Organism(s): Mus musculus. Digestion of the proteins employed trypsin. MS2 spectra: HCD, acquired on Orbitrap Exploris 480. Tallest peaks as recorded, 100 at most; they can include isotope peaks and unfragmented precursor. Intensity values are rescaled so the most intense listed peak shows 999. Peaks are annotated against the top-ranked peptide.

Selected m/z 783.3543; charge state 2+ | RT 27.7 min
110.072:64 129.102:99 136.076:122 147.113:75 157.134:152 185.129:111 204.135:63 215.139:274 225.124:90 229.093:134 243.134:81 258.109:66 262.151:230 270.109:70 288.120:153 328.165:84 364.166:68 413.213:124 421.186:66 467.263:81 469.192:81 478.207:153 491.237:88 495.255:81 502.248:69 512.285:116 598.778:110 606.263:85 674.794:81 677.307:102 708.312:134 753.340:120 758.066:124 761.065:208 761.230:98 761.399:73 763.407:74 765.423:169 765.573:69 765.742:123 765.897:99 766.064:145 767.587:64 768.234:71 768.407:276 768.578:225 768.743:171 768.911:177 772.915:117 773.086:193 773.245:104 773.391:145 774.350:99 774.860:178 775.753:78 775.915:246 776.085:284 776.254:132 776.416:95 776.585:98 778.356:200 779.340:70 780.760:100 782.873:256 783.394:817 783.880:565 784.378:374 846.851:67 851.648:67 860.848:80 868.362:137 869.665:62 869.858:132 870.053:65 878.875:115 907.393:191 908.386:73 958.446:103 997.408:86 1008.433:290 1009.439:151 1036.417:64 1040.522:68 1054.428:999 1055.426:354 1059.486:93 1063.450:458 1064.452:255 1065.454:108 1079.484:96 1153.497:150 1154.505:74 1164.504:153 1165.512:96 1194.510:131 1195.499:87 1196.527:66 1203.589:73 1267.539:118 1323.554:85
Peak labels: y1-18 (129.102) | y1 (147.113) | a2 (157.134) | b2 (185.129) | int NNV (328.165) | y3 (364.166) | b4 (413.213) | y4 (421.186) | y5 (478.207) | b5-17 (495.255) | b5 (512.285) | y6 (606.263) | y7 (753.340) | prec-18^2 (774.350) | y8 (868.362) | y9 (997.408) | y10-18 (1036.417) | y10 (1054.428) | y10 M+1 (1055.426) | y11 (1153.497) | y11 M+1 (1154.505) | y12 (1267.539)
Assignment: ALNNVGEDFQGGGC[Carbamidomethyl]K (prob. 0.99)
Modified residues: carbamidomethylation on C14; Chemical formula: C64H100N20O24S; Calculated mass: 1564.6940 Da; Precursor mass error: +0.0 ppm; Intensity explained: 23%; Backbone bonds with an ion: 12 of 14; Protein's organism: Mus musculus; Neutral mass: 1564.694 Da; Termini: one end was not made by the enzyme; Residues the ladder does not order: A1-L2, G13-C14